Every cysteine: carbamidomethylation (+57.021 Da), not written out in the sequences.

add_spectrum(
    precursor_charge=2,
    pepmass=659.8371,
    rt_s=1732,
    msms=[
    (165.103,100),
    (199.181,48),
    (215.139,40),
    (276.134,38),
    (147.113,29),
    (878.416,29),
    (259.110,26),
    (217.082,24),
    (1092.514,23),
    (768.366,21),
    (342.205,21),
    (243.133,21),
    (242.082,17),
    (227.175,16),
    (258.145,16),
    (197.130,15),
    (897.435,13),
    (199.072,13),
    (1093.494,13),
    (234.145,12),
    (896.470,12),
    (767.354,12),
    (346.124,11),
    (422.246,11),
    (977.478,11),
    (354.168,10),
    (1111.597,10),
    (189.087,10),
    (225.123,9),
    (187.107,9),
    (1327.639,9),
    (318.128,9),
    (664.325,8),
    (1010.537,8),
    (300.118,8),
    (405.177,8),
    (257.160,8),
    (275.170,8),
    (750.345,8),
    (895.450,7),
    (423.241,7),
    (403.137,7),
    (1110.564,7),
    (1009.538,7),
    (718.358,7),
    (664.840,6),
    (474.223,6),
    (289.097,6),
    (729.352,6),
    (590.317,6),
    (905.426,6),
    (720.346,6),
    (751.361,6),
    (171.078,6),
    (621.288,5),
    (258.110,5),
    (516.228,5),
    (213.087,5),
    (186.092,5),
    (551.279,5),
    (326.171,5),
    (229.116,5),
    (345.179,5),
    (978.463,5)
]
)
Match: LLDVCQNLESK (prob. 99%)
Elemental formula: C55H95N15O20S | Precursor mass error: -0.2 ppm | Explained intensity: 24% | Bond coverage: 6 of 10 | Protein match: Izumo sperm-egg fusion protein 3 (IZUMO3, Q5VZ72) | Location: 109-119 | Order taken from the database: C5-Q6, N7-E9
Matched peaks:
| m/z | ion |
|---|---|
| 147.113 | y1 |
| 234.145 | y2 |
| 590.317 | y5 |
| 878.416 | y7 |
| 977.478 | y8 |
| 1092.514 | y9 |
| 227.175 | b2 |
| 342.205 | b3 |
| 729.352 | b6 |
| 345.179 | y3-H2O |
| 199.181 | a2 |
| 516.228 | internal-CQNL |

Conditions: Material from Homo sapiens was analysed. Sample conditions: material: spermatozoa; clinical group: healthy normozoospermic fertile. Digestion protease: trypsin. Acquired on Q Exactive HF.